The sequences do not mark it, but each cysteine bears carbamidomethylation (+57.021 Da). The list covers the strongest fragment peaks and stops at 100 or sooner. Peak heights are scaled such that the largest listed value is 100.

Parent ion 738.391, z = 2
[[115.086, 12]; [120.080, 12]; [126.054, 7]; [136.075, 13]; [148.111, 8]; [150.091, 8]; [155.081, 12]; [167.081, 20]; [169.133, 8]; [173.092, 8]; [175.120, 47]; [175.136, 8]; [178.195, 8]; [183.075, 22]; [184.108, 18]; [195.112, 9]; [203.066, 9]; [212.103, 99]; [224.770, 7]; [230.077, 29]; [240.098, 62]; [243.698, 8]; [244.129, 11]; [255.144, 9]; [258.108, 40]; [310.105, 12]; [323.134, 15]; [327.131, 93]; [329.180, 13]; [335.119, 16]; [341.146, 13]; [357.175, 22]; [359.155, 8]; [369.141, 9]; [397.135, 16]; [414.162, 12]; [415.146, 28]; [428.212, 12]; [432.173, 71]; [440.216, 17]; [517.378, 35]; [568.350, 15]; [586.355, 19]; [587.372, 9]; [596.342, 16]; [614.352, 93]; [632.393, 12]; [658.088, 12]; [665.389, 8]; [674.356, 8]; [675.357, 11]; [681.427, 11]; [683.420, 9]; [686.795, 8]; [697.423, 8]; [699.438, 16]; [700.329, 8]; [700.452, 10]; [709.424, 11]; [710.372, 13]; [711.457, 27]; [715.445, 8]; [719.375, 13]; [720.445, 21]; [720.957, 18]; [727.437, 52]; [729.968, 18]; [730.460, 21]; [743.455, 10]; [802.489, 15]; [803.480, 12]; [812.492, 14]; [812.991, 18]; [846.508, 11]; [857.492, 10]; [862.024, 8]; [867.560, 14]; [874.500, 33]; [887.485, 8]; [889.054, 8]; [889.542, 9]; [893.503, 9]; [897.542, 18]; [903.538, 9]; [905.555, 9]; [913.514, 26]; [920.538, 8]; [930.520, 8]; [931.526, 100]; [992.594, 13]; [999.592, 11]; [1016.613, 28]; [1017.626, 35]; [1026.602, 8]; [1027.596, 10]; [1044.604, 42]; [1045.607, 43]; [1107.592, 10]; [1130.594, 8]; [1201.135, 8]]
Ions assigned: y3+ at 335.119; y4+ at 432.173; b3+ at 258.108; b4+ at 359.155; b6+ at 614.352; b7+ at 727.437; b8+ at 874.500; b9+ at 931.526; b10+ at 1044.604; y2-H2O+ at 203.066; y4-H2O+ at 414.162; y4-NH3+ at 415.146; b2-H2O+ at 183.075; b3-H2O+ at 240.098; b4-H2O+ at 341.146; b5-H2O+ at 440.216; b6-H2O+ at 596.342; b7-H2O+ at 709.424; b9-H2O+ at 913.514; b10-H2O+ at 1026.602; b10-NH3+ at 1027.596; a2+ at 173.092; a6+ at 586.355; a7+ at 699.438; a8+ at 846.508; a10+ at 1016.613; int. PND at 327.131; int. AGTV at 329.180; imm F at 120.080; b10+ iso1 at 1045.607
Proposed peptide: EAGTVK(+28.03)LFGLPNDS
Estimated confidence: high
Calculated monoisotopic mass: 1474.7668 Da; Bonds covered: 8 of 13; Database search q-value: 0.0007; From protein: THO complex subunit 3 (Thoc3, Q8VE80); Residues: 338-351; Organism: Mus musculus; Neutral mass: 1474.767 Da; Residues the ladder does not order: E1-G3, V5-K6, N12-S14

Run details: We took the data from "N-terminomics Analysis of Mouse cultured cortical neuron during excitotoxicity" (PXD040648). Organism: Mus musculus. The study asks which neuronal proteins are proteolytically processed during glutamate-induced excitotoxicity, using N-terminomics (TAILS) on cultured mouse cortical neurons. Untreated neurons and neurons treated with 100 µM glutamate, with or without 20 µM calpeptin, for 30 or 240 min were differentially dimethyl-labelled and combined 1:1, in three biological replicates. These runs appear to be fractions of a calpeptin plus glutamate, 240 min, replicate 3 mix. The sample: strain: C57BL/6; material: primary cortical neurons (embryonic, 7 days in vitro); medium: neurobasal medium with B27; extract: N-terminal peptide enrichment (TAILS); fraction: fraction 1. The sample was digested using trypsin. Mass spectrometer LTQ Orbitrap, fragmentation HCD.